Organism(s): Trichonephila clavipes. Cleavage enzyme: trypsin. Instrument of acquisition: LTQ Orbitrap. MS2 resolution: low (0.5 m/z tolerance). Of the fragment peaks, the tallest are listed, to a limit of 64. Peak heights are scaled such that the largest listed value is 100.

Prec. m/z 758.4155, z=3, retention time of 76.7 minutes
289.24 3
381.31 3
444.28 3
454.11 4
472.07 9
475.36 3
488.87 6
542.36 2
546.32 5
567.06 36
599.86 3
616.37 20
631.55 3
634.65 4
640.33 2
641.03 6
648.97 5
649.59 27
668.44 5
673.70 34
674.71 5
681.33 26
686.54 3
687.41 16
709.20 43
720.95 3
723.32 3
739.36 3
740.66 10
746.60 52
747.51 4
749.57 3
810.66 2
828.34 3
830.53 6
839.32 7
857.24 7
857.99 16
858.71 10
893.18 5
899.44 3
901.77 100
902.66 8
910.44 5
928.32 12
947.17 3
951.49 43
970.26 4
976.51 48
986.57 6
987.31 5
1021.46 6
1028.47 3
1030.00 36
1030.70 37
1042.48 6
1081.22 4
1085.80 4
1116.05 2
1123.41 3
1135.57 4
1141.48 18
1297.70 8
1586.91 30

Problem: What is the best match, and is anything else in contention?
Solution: ITSAVSQAVANVRPGSSPAVYAK [0.99]

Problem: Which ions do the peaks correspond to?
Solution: 901.77 y18^2; 976.51 y10; 951.49 y19^2; 709.20 y14^2; 1030.00 y21^2; 567.06 y11^2; 673.70 y13^2; 1586.91 y16; 649.59 b13^2; 681.33 y21-H2O^3 or y21-NH3^3; 616.37 y12^2; 1141.48 b12; 687.41 b7; 857.99 y17^2; 928.32 b10; 472.07 b5; 1297.70 b13; 839.32 b9-H2O; 857.24 b9; 986.57 y20^2; 1042.48 b11; 488.87 y10^2; 910.44 b10-H2O; 454.11 b5-H2O; 381.31 y3; 1028.47 b21^2; 947.17 b20^2; 640.33 b13-H2O^2

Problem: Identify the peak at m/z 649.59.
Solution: m/z 649.59 is due to b13^2, that is, the first 13 residues (ITSAVSQAVANVR), charge 2+.

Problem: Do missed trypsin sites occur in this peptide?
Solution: It has none.

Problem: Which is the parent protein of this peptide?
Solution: Aciniform spidroin 1A variant 1 (AcSp1A1, A0A8X6WHC4), residues 500 to 522.